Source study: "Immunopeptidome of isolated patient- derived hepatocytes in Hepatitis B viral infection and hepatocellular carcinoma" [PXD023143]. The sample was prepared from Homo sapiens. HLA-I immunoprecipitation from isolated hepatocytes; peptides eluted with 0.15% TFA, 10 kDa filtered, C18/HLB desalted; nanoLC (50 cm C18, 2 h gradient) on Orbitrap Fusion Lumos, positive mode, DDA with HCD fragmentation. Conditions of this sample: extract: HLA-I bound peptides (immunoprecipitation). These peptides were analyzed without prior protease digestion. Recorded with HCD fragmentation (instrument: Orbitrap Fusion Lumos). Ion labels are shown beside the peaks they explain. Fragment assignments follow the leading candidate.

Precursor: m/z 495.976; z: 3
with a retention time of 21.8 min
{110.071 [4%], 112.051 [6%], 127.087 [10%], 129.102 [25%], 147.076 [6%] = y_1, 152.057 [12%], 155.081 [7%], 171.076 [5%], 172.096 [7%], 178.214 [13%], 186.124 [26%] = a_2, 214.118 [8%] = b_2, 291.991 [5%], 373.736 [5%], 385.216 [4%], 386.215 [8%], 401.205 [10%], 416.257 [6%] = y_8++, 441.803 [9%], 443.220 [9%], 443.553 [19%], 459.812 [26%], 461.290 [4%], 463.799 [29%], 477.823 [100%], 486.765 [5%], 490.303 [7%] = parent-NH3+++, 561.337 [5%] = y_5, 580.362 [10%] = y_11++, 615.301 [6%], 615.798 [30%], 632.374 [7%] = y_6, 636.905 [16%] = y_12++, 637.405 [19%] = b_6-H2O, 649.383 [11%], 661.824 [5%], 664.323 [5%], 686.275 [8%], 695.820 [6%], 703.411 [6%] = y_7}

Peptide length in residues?
14 residues.

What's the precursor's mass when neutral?
Neutral mass = 3 × (m/z − 1.00728) = 1484.906 Da.

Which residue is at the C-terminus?
Glutamine (Q).

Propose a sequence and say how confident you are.
NVLKVTKAAGTKKQ
P(correct): 99%

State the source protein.
Small ribosomal subunit protein uS17 (RPS11, P62280), residues 141 to 154.

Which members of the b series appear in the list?
b2.

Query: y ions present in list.
y1, y5, y6, y7, y8, y11 and y12.

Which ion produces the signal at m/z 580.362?
The m/z 580.362 peak is y_11++, meaning the last 11 residues (KVTKAAGTKKQ), charge 2+.